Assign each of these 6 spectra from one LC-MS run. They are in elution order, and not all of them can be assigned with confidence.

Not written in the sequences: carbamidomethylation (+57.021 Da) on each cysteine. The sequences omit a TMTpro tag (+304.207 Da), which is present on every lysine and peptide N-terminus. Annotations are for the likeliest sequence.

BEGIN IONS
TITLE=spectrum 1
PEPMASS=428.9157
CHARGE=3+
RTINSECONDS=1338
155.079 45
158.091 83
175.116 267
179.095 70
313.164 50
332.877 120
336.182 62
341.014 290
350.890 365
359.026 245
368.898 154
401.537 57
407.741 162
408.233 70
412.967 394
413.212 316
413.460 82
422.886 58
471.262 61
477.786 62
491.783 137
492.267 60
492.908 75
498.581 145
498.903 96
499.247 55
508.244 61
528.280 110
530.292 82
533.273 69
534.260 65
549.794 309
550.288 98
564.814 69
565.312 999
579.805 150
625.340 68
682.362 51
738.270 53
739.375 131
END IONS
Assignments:
y1 +R	175.116
y6	528.280
y7 +P	625.340
y7²⁺	313.164
y8 +G	682.362
b8²⁺	491.783
y1-NH3	158.091
Candidate: RAAGPAGPGAR
Estimated confidence: leaning

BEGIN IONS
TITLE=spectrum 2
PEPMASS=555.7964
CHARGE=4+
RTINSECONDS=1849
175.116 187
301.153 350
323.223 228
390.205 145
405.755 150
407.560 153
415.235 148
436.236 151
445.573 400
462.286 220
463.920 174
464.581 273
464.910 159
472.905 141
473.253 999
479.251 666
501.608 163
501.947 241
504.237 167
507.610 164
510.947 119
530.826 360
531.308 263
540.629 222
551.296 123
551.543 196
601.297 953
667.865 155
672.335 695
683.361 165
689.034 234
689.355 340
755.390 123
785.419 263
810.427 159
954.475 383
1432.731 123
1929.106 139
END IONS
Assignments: no ion series assigned
Candidate: unknown

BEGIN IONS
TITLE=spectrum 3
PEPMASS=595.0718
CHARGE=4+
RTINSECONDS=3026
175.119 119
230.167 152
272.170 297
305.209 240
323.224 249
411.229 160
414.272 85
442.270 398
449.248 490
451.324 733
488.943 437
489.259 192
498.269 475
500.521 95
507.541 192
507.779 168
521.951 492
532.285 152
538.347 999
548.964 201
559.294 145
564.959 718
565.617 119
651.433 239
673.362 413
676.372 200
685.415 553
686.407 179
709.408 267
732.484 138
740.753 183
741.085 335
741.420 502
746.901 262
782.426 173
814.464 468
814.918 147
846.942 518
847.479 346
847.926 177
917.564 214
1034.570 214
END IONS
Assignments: no ion series assigned
Candidate: no confident match

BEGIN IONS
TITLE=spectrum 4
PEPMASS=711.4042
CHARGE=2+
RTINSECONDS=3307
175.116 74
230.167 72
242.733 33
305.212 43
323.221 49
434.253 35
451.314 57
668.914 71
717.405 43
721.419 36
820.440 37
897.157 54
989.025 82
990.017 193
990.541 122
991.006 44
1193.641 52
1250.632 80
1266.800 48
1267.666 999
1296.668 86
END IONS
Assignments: no ion series assigned
Candidate: unassigned

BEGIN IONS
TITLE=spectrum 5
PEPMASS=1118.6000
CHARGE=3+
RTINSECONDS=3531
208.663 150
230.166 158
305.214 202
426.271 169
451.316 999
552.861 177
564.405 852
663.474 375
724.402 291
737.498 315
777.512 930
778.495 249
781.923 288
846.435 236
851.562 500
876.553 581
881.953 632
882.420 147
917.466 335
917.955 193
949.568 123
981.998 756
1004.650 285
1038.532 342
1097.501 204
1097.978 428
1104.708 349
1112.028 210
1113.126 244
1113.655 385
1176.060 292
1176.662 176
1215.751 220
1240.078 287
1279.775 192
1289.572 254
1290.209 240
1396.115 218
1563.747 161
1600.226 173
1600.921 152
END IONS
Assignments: no ion series assigned
Candidate: no reliable match

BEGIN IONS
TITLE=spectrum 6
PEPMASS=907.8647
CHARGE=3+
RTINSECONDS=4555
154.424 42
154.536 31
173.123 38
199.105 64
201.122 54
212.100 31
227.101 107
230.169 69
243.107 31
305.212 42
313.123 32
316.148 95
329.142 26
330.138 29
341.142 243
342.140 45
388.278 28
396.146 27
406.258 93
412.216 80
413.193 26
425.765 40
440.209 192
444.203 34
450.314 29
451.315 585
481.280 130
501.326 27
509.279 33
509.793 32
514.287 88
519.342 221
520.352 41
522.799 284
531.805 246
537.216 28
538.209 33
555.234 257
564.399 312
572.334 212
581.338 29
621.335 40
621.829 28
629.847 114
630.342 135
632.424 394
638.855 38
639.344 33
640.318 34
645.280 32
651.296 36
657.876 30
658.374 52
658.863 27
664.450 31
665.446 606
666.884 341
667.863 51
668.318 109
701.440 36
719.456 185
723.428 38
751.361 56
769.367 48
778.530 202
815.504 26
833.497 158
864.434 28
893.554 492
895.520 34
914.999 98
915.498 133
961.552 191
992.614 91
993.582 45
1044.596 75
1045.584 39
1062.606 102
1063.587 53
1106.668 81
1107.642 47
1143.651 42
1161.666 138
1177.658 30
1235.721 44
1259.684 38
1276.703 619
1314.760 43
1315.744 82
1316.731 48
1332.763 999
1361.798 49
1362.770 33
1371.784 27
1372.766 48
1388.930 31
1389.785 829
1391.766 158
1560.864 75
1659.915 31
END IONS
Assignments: no ion series assigned
Candidate: no confident match
Seems to contain ions of: TILSNQTVDIPENVDITLK [z=3] - y4 778.530, b7 1062.606, y7 1106.668, y8 1235.721, b9 1276.703, y9 1332.763, b10 1389.785

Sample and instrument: The study covers Homo sapiens and Bos taurus. Tryptic digests labelled with TMTpro, quenched/treated with Tris, hydroxylamine or methylamine (or methanol, ammonium hydroxide for protein mix, 3 h); channels pooled and phosphopeptides enriched with magnetic Zr IMAC beads; LC-MS/MS on Orbitrap Ascend. Conditions of this sample: strain: Expi293; material: cell line tryptic peptides; treatment: Tris quench. Cleaved with trypsin. Tandem mass spectra were obtained on Orbitrap Ascend by means of HCD fragmentation.